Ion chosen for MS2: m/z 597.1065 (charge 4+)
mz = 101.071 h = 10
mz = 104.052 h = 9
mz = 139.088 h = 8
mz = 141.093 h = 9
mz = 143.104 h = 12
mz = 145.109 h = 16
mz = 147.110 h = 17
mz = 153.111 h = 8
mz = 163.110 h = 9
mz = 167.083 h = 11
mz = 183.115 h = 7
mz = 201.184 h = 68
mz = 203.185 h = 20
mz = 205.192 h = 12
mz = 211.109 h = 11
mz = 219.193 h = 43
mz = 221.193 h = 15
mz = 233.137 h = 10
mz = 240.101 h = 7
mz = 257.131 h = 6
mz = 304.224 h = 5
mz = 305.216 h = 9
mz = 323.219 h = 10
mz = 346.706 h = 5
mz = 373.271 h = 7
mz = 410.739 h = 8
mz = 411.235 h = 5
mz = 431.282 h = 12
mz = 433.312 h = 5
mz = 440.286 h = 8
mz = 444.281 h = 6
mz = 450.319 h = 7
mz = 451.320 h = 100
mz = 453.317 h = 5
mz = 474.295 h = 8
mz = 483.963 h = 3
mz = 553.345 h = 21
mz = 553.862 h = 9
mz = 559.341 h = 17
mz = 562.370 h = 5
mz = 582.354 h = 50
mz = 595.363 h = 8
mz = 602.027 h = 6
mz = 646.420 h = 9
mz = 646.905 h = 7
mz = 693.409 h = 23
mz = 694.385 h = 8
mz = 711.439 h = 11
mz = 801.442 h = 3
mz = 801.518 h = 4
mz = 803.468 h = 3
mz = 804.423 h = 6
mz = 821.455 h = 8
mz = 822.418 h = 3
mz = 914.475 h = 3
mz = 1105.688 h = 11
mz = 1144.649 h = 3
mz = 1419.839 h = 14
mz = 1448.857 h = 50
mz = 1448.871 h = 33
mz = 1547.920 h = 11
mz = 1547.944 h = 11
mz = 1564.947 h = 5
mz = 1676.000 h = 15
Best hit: (itraq8)-RK(itraq8)PDTIEVQQMK(itraq8) (firm)
Modified residues: an iTRAQ 8-plex tag on the N-terminus, an iTRAQ 8-plex tag on K2 and an iTRAQ 8-plex tag on K12 | Chemical formula: C83[13C]21H181N28[15N]3O29S | Error: -0.4 ppm | Explained intensity: 37% | Bonds covered: 6 of 11 | Order not shown by the fragments: R1-D4, T5-E7
Assigned peaks: 451.320 y1 | 582.354 y2 | 1105.688 b4 | 553.345 b4^2 | 1448.871 b7 | 1547.944 b8 | 1676.000 b9 | 559.341 b9^3 | 602.027 b10^3 | 821.455 y4-17 | 411.235 y4-17^2 | 595.363 b5-17^2 | 433.312 a1 | 101.071 imm(Q) | 104.052 imm(M) | 305.216 cleaved tag

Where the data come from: Species of origin: Homo sapiens. Conditions of this sample: strain: Calu-3; material: cells. The protease here was trypsin. Analysis was carried out on TripleTOF 5600.